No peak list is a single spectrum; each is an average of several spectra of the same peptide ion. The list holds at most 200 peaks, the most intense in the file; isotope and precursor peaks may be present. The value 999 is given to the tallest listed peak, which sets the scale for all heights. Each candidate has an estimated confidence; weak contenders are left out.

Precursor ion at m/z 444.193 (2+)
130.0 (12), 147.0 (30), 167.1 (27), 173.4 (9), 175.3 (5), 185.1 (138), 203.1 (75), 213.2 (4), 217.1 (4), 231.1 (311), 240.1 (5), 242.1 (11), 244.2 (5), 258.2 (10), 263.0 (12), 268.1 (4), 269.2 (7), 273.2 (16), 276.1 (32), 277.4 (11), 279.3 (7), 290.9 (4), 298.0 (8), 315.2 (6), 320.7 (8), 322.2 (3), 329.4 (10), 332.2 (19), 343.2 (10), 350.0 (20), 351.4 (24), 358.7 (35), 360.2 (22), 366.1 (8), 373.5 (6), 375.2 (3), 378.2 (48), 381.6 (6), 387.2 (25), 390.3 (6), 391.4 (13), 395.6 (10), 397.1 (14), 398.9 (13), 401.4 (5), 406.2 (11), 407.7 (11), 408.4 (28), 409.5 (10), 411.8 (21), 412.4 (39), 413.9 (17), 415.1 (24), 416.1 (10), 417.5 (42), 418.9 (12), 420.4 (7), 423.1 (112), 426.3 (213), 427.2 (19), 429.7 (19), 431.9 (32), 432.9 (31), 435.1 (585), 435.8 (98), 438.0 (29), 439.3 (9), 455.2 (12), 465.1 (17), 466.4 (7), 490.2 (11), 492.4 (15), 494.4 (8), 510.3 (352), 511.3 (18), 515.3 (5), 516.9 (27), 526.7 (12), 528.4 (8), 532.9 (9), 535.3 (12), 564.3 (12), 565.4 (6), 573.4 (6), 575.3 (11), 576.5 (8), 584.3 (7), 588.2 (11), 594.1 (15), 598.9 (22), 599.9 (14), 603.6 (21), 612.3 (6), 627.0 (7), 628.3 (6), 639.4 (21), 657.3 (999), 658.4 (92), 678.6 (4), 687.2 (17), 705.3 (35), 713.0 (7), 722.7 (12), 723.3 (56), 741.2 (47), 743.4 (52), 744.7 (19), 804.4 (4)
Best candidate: DDFSFEK (prob. 0.98)
Modified residues: none | Monoisotopic mass: 886.3709 Da | Order not fixed by the main ion series: none
Assigned peaks: 147.0 = y1; 203.1 = a2; 231.1 = b2; 276.1 = y2; 350.0 = a3; 360.2 = b3-H2O; 378.2 = b3; 423.1 = y3; 435.1 = parent-H2O++; 510.3 = y4; 511.3 = y4 isotope; 639.4 = y5-H2O; 657.3 = y5; 658.4 = y5 isotope; 723.3 = b6-H2O; 741.2 = b6

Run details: This sample is of Schizosaccharomyces pombe origin. Ions fragmented via CID. Expect fragment mass errors of up to 0.5 m/z.